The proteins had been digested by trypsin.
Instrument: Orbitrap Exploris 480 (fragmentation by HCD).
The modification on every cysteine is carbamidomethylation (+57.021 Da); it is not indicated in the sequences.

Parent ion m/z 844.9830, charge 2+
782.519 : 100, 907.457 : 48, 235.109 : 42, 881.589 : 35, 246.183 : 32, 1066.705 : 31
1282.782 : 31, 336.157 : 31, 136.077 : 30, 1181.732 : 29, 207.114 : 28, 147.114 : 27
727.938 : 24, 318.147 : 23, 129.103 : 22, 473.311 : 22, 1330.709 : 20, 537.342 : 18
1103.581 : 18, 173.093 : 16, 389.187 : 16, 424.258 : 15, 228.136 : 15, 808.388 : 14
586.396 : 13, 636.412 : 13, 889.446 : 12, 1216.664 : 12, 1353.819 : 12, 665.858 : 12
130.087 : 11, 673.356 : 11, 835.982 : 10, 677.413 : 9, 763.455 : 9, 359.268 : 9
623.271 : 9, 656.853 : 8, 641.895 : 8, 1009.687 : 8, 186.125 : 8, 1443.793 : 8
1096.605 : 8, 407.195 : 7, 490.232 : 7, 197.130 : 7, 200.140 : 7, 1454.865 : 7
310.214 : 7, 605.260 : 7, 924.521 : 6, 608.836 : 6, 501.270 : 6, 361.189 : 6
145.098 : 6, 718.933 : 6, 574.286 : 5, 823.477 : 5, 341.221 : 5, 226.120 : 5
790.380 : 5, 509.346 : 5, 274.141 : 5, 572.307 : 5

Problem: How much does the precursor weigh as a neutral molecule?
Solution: 1687.951 Da [(m/z − 1.00728) × 2].

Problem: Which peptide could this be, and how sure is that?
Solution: YATATDGKVPVINIVK [very strong]

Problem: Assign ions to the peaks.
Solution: [(147.114, "y1 +K"), (246.183, "y2 +V"), (359.268, "y3 +I"), (473.311, "y4 +N"), (586.396, "y5 +I"), (782.519, "y7 +PV"), (881.589, "y8 +V"), (1009.687, "y9 +K"), (1066.705, "y10 +G"), (1181.732, "y11 +D"), (1282.782, "y12 +T"), (641.895, "y12++"), (1353.819, "y13 +A"), (677.413, "y13++"), (1454.865, "y14 +T"), (727.938, "y14++"), (763.455, "y15++ +A"), (235.109, "b2 +YA"), (336.157, "b3 +T"), (407.195, "b4 +A"), (623.271, "b6 +TD"), (808.388, "b8 +GK"), (907.457, "b9 +V"), (1103.581, "b11 +PV"), (1216.664, "b12 +I"), (608.836, "b12++"), (1330.709, "b13 +N"), (665.858, "b13++"), (1443.793, "b14 +I"), (129.103, "y1-H2O"), (130.087, "y1-NH3"), (718.933, "y14-H2O++"), (318.147, "b3-H2O"), (389.187, "b4-H2O"), (490.232, "b5-H2O"), (605.260, "b6-H2O"), (790.380, "b8-H2O"), (889.446, "b9-H2O"), (656.853, "b13-H2O++"), (207.114, "a2"), (835.982, "parent-H2O++"), (145.098, "int. AT-CO"), (173.093, "int. AT"), (186.125, "int. GK"), (197.130, "int. VP"), (200.140, "int. IN-CO"), (228.136, "int. IN"), (274.141, "int. TAT"), (310.214, "int. PVI"), (341.221, "int. INI"), (424.258, "int. PVIN"), (537.342, "int. PVINI"), (636.412, "int. PVINIV"), (136.077, "imm. Y")]

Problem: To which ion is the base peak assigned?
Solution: What appears at m/z 782.519 is y7, namely the last 7 residues (PVINIVK), charge 1+.